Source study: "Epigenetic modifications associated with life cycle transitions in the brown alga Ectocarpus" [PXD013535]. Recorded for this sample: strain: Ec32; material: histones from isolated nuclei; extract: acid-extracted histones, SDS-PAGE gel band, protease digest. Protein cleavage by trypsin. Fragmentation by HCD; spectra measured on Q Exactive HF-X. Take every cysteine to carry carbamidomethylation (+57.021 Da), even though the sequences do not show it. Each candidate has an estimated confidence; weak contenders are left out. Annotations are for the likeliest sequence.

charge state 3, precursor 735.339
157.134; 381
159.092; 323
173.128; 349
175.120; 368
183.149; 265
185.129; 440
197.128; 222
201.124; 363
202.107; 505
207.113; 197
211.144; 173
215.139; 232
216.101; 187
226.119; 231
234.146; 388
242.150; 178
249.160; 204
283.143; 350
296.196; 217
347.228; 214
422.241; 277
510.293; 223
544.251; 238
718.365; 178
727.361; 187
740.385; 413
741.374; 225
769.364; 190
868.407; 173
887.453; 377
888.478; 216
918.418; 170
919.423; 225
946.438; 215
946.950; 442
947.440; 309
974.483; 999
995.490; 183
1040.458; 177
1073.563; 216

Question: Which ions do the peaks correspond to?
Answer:
- y2 +SK, 234.146
- y3 +I, 347.228
- y4 +Y, 510.293
- y6 +TE, 740.385
- y7 +F, 887.453
- y8 +S, 974.483
- y9 +V, 1073.563
- b2 +AL, 185.129
- b6, 544.251
- b8 +PQ, 769.364
- a2, 157.134
- a8, 741.374
- int(AGP), 226.119
- int(GPQ), 283.143

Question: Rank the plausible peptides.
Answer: ALACAGPQSDCVSFTEYISK
Match confidence: 99%

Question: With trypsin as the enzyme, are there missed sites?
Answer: Missed cleavages: none.

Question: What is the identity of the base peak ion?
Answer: Ion y8 is the peak at m/z 974.483: the last 8 residues (SFTEYISK), charge 1+.